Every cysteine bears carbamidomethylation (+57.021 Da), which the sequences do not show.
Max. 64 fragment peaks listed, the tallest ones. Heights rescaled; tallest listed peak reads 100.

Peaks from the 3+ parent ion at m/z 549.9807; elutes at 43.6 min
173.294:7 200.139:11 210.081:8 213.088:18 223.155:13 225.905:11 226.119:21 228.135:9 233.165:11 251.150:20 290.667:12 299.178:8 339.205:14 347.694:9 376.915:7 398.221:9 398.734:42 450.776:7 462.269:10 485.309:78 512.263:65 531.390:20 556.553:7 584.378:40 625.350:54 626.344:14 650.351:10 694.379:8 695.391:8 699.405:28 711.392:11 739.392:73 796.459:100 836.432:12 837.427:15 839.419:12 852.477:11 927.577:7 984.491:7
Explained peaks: int NI-CO = 200.139, int PD = 213.088, a(2) = 223.155, int PQ = 226.119, int NI = 228.135, b(2) = 251.150, int PQL = 339.205, b(3) = 398.221, y(7)²⁺ = 398.734, y(4) = 485.309, b(4) = 512.263, y(5) = 584.378, b(5) = 625.350, int PDVPQL = 650.351, y(6) = 699.405, a(6) = 711.392, b(6) = 739.392, y(7) = 796.459, b(7) = 852.477
Potential peptides: {"HIFNINIPDVPQLK": "99%"}
Elemental formula: C77H122N20O20 | Precursor mass error: +3.5 ppm | Bonds covered: 9 of 13 | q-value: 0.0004 | Order not fixed by the main ion series: H1-I2, P11-K14

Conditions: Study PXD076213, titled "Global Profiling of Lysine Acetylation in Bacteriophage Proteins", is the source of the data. Enzymatic digestion was performed using trypsin. MS2 spectra: HCD, acquired on Q Exactive HF.